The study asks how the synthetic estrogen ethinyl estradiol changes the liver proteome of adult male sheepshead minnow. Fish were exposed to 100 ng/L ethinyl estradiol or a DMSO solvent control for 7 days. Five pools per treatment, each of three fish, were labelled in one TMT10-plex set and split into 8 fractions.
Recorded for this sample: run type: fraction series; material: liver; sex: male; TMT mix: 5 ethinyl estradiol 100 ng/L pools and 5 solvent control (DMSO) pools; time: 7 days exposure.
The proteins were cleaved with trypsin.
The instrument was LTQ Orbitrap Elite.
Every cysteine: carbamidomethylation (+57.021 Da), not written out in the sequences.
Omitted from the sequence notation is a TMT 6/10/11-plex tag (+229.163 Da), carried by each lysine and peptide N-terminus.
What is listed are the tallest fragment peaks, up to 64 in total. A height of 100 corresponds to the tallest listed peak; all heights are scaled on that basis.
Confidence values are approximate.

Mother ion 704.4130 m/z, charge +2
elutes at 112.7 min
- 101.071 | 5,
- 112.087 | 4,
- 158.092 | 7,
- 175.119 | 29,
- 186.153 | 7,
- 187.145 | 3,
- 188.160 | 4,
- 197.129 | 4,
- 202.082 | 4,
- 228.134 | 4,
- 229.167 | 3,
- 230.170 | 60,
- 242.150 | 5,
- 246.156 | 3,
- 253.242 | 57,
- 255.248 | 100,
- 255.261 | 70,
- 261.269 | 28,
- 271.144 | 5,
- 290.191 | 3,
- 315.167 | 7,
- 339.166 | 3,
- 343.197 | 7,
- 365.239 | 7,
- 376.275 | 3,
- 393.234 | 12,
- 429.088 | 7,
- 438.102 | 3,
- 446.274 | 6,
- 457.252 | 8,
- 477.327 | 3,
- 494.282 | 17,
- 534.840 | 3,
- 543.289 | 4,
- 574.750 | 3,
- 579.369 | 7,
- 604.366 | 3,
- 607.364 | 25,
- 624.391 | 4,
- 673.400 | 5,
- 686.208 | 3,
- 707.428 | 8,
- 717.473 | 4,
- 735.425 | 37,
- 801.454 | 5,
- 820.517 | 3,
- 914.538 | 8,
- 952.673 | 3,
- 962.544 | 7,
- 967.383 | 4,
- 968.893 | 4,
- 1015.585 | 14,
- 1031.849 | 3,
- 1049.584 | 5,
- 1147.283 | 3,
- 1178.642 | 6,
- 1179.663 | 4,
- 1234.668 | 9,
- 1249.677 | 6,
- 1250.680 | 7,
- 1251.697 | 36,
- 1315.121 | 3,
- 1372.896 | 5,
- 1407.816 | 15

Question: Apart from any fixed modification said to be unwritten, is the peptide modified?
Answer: No.

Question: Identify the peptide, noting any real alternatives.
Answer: {"YTLQINSLAR": 0.99}

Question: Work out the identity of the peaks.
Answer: {"101.071": "imm Q", "112.087": "imm R-17", "158.092": "y1-17", "175.119": "y1", "230.170": "cleaved tag", "246.156": "y2", "315.167": "INS internal", "343.197": "TLQ internal", "365.239": "a1", "393.234": "b1", "446.274": "y4", "494.282": "b2", "543.289": "y5-17", "579.369": "a3", "607.364": "b3", "673.400": "y6", "707.428": "a4", "735.425": "b4", "801.454": "y7", "914.538": "y8", "962.544": "b6", "1015.585": "y9", "1049.584": "b7", "1407.816": "precursor"}

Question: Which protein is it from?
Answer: Arachidonate 15-lipoxygenase B-like (A0A3Q2GQK1), residues 404 to 413.

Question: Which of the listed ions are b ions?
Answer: b1, b2, b3, b4, b6 and b7.

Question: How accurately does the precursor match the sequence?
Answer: That is an error of +2.1 ppm, since the calculated m/z is 704.4115.